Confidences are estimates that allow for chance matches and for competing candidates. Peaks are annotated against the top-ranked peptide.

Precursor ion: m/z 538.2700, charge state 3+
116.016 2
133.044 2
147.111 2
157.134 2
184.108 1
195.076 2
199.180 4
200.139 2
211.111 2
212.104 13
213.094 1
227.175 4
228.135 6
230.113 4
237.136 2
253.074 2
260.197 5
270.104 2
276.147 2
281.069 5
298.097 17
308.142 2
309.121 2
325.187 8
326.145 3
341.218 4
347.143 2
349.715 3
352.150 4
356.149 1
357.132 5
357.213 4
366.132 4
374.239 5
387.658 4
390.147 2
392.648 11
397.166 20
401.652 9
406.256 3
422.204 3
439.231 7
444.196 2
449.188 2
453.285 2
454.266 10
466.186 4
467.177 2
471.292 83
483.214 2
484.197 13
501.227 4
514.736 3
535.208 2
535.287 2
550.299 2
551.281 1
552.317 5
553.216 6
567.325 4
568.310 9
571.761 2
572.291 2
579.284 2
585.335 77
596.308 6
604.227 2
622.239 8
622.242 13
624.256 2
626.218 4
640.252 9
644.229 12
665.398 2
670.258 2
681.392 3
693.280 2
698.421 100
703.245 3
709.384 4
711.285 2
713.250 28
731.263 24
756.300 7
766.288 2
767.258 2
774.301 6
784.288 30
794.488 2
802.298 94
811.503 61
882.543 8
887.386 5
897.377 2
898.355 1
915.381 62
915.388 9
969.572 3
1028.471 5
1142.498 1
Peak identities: 147.111 is y1 +K; 260.197 is y2 +L; 374.239 is y3 +N; 471.292 is y4 +P; 585.335 is y5 +N; 698.421 is y6 +L; 349.715 is y6(2+); 811.503 is y7 +L; 406.256 is y7(2+); 882.543 is y8 +A; 969.572 is y9 +S; 298.097 is b2 +C[Carbamidomethyl]H; 397.166 is b3 +V; 484.197 is b4 +S; 644.229 is b5 +C[Carbamidomethyl]; 731.263 is b6 +S; 366.132 is b6(2+); 802.298 is b7 +A; 401.652 is b7(2+); 915.381 is b8 +L; 1028.471 is b9 +L; 514.736 is b9(2+); 1142.498 is b10 +N; 571.761 is b10(2+); 357.213 is y3-NH3; 453.285 is y4-H2O; 454.266 is y4-NH3; 568.310 is y5-NH3; 681.392 is y6-NH3; 466.186 is b4-H2O; 626.218 is b5-H2O; 713.250 is b6-H2O; 357.132 is b6-H2O(2+); 784.288 is b7-H2O; 392.648 is b7-H2O(2+); 897.377 is b8-H2O; 449.188 is b8-H2O(2+); 133.044 is a1; 270.104 is a2; 774.301 is a7; 887.386 is a8; 184.108 is int(NP-CO); 199.180 is int(LL-CO); 200.139 is int(LN-CO); 212.104 is int(NP); 227.175 is int(LL); 228.135 is int(LN); 237.136 is int(HV); 325.187 is int(LNP); 326.145 is int(NPN); 341.218 is int(LLN); 439.231 is int(LNPN)
Assignment: C[Carbamidomethyl]HVSC[Carbamidomethyl]SALLNPNLK, 0.99
PTMs: carbamidomethylation on C1 and carbamidomethylation on C5 | Molecular formula: C67H113N21O21S2 | Monoisotopic mass: 1611.7861 Da | Mass error: +1.3 ppm | Share of listed intensity explained: 84% | From protein: Lysozyme like 4 (LYZL4, A0A8D1GZ77) | Protein positions: 91-104 | Measured neutral mass: 1611.788 Da

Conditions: The sample material stems from Sus scrofa domesticus. The study compares the proteome of fresh and frozen-thawed boar spermatozoa taken from the cauda epididymis and from the ejaculate of the same boars, which differ in how well they survive freezing. Four sperm sources (fresh and frozen-thawed, epididymal and ejaculated) were quantified by SWATH with three technical replicates each. Experimental condition: material: spermatozoa. The peptides result from digestion with trypsin. The data come from TripleTOF 5600.